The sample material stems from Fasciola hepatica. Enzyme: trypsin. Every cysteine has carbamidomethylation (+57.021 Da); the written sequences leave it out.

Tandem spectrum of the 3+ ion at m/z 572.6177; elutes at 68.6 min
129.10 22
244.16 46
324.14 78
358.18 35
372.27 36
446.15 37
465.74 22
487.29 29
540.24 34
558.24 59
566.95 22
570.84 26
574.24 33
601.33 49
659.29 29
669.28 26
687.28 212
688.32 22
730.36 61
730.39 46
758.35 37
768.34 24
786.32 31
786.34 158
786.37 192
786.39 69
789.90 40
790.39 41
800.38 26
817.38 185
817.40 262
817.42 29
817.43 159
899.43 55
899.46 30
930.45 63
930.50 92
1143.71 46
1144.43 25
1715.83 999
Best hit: HWSFEVISENDKPK
Match probability: 99%
Modifications: none
Matched intensity: 71%
Bond coverage: 10 of 13
Organism: Fasciola hepatica
Precursor neutral mass: 1714.831 Da
Matched peaks: 1715.83 precursor, 817.40 y7, 687.28 b5, 786.37 b6, 930.50 y8, 324.14 b2, 730.36 y6, 558.24 b4, 899.43 b7, 601.33 y5, 244.16 y2, 789.90 y13(2+), 446.15 internal SEND, 758.35 a6, 540.24 b4-H2O, 487.29 y4, 659.29 a5, 800.38 y7-NH3, 669.28 b5-H2O, 768.34 b6-H2O, 129.10 y1-H2O, 465.74 y8(2+), 566.95 precursor-NH3(3+), 688.32 y12-NH3(2+)